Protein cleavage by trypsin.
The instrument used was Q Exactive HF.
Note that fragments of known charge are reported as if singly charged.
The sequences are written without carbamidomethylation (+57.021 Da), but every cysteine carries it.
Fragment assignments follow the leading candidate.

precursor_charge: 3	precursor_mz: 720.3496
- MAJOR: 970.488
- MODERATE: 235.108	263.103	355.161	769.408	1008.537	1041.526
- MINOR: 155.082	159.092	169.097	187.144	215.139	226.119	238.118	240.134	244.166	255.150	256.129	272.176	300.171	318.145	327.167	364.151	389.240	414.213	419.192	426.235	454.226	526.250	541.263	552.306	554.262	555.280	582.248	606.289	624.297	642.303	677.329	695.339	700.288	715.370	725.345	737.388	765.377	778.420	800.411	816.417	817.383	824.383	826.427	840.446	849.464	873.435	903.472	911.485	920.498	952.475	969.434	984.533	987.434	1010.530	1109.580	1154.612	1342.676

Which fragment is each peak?
mz,ion
389.24,y3
552.31,y4
715.37,y5
816.42,y6
873.44,y7
970.49,y8
1041.53,y9
1154.61,y10
263.10,b2
364.15,b3
817.38,b8
952.48,y8-H2O
700.29,b7-H2O
987.43,b10-H2O
235.11,a2
155.08,internal PG
169.10,internal PA
187.14,internal TI-CO
215.14,internal TI
226.12,internal PAG
238.12,internal PGT-H2O
256.13,internal PGT
327.17,internal TPAG
355.16,internal PAGE
419.19,internal PGTY
541.26,internal TYYL
695.34,internal PGTYYL

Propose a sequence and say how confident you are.
1. DFTPAGEVSTIAPGTYYLEK (confidence 90%)

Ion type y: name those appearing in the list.
y3, y4, y5, y6, y7, y8, y9 and y10.

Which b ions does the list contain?
b2, b3 and b8.

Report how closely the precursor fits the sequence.
Error in ppm: -9.3 (calculated m/z 720.3563).